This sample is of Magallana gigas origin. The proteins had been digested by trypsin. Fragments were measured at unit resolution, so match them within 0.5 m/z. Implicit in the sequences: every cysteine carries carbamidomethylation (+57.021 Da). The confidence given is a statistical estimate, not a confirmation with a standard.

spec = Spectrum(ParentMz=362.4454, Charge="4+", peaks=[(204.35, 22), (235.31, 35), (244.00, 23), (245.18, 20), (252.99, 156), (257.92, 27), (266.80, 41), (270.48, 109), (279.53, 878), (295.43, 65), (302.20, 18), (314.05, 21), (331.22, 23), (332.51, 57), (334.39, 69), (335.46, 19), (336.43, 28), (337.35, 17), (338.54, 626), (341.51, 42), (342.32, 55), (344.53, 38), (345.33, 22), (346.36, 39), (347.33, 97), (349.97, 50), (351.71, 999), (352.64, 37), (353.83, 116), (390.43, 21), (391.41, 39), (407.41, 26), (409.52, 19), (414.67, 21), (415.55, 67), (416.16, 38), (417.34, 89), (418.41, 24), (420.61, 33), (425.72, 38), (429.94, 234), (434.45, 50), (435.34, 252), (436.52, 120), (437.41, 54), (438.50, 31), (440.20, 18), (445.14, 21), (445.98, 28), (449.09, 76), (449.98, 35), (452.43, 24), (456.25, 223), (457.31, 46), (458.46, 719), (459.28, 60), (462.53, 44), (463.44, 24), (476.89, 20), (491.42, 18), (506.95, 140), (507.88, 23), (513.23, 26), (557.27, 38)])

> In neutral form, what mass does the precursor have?
Subtract 1.00728 from the m/z and multiply the result by 4: 1445.752 Da.

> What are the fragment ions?
204.35: y2
235.31: b2
279.53: y5++
334.39: b3
338.54: y10+++
417.34: b4-H2O
418.41: b4-H2O 13C
429.94: y8++
435.34: b4
458.46: y9++
506.95: y10++

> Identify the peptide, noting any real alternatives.
YAVTPGGEDPKKGK 0.99

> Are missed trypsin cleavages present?
The sequence shows 2: after K11 and K12.

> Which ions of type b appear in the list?
b2, b3 and b4.

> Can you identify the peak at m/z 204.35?
The ion y2 gives the peak at m/z 204.35; it corresponds to the last 2 residues (GK), charge 1+.